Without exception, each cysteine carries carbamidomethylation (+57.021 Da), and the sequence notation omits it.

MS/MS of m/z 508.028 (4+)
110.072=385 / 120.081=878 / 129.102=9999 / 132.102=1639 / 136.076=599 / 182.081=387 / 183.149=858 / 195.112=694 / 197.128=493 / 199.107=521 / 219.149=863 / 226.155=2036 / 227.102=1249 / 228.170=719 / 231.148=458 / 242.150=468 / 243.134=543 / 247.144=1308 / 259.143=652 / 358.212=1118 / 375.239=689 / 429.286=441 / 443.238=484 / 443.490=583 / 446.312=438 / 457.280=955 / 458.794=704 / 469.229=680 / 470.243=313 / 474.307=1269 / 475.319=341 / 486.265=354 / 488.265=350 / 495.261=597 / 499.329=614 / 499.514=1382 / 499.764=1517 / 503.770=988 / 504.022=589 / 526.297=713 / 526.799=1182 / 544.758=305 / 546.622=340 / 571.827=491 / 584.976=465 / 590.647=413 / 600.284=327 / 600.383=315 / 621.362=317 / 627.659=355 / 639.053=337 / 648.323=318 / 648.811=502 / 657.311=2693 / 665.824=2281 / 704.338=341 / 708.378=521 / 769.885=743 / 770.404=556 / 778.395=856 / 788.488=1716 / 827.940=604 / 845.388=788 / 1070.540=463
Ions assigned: y1 (132.10); y11++ (665.82); y13++ (778.40); y14++ (827.94); b3 (375.24); b4 (474.31); b12++ (708.38); b15+++ (590.65); y2-H2O (242.15); y2-NH3 (243.13); y4-NH3 (469.23); y11-NH3++ (657.31); y13-NH3++ (769.89); b2-NH3 (259.14); b3-NH3 (358.21); b4-NH3 (457.28); a4 (446.31); precursor-NH3++++ (503.77); Imm-F (120.08); precursor-NH3++++ isotope (504.02)
Best match: KFVVPKPRSECSKPEQL [0.90]
Modified residues: only the fixed ones
Calculated mass: 2028.0826 Da
Bond coverage: 6 of 16
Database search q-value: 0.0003
From protein: Solute carrier family 25 member 3 (SLC25A3, Q00325)
Location: 247-263
Observed mass: 2028.083 Da
Order not shown by the fragments: K1-V3, P5-K6, P7-S12, K13-E15

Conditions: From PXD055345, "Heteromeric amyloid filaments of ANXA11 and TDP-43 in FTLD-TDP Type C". organism=Homo sapiens. Sample conditions: material: prefrontal cortex, sarkosyl-insoluble filament extract; clinical group: FTLD-TDP type C; extract: sarkosyl-insoluble, chymotrypsin digest; fraction: 4. Digestion enzyme: chymotrypsin. Acquisition details: instrument Q Exactive Plus, fragmentation HCD.